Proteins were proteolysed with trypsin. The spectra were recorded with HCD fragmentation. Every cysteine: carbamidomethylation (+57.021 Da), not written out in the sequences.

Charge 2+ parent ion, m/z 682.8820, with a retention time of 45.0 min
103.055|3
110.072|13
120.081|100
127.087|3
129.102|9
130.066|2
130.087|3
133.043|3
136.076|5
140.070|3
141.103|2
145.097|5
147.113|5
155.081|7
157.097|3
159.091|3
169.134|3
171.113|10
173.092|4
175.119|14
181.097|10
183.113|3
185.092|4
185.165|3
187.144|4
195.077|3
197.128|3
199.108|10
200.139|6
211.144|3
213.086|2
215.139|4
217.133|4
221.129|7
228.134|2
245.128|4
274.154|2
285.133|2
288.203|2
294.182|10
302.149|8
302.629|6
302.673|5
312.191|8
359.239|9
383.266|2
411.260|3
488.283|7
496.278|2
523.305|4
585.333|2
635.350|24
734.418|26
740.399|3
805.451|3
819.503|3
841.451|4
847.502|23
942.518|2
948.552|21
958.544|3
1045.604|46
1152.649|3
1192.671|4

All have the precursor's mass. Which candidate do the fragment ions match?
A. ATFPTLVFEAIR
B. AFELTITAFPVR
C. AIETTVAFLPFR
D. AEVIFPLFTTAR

ATFPTLVFEAIR, choice A. Ion matches (b and y): 12 for A, 1 for B, 1 for C and 2 for D.

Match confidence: near certain, 99%
Annotated peaks: 120.081 F immonium; 1045.604 y9; 734.418 y6; 635.350 y5; 847.502 y7; 948.552 y8; 175.119 y1; 294.182 internal PTL-H2O; 199.108 internal PT; 171.113 internal PT-CO; 181.097 internal PT-H2O; 359.239 y3; 312.191 internal PTL; 302.149 b3-H2O; 155.081 b2-H2O; 488.283 y4; 145.097 a2; 523.305 y9^2; 215.139 internal TL; 173.092 b2; 245.128 internal FP; 1192.671 y10; 187.144 internal TL-CO; 217.133 internal FP-CO; 411.260 internal PTLV; 197.128 internal TL-H2O; 288.203 y2